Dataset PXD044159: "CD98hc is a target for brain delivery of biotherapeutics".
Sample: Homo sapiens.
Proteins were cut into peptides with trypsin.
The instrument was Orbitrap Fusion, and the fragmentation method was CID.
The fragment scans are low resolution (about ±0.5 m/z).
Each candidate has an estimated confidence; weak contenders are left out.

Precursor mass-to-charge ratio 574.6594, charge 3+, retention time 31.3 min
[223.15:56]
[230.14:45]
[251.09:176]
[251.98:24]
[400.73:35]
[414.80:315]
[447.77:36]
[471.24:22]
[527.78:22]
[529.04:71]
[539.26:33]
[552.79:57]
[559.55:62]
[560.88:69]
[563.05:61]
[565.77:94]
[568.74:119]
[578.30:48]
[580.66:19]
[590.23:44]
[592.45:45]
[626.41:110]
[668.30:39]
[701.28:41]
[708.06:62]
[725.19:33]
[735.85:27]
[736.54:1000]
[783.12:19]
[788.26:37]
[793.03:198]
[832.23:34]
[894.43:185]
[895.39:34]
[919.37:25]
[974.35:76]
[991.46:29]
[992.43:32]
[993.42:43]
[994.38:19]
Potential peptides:
1) HLGYK(tmt)PEEYK(tmt) | near certain
Modified residues: a TMT 6/10/11-plex tag on K5 and a TMT 6/10/11-plex tag on K10
Elemental formula: C75[13C]8H126N16[15N]2O21
Monoisotopic mass: 1720.9554 Da
Mass error: +0.6 ppm
Explained intensity: 70%
Bond coverage: 7 of 9
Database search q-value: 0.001
Species: Homo sapiens
Measured neutral mass: 1720.956 Da
Residues the ladder does not order: P6-E7, Y9-K10
Explained peaks: {"736.54": "y8++", "414.80": "b5++", "793.03": "y9++", "894.43": "y5+", "251.09": "b2+", "568.74": "prec-H2O+++", "626.41": "y6++", "708.06": "y7++", "223.15": "a2+", "592.45": "b8++", "668.30": "y3+", "447.77": "y5++", "895.39": "y5+ M+1", "539.26": "y2+", "471.24": "b4+", "527.78": "b7++"}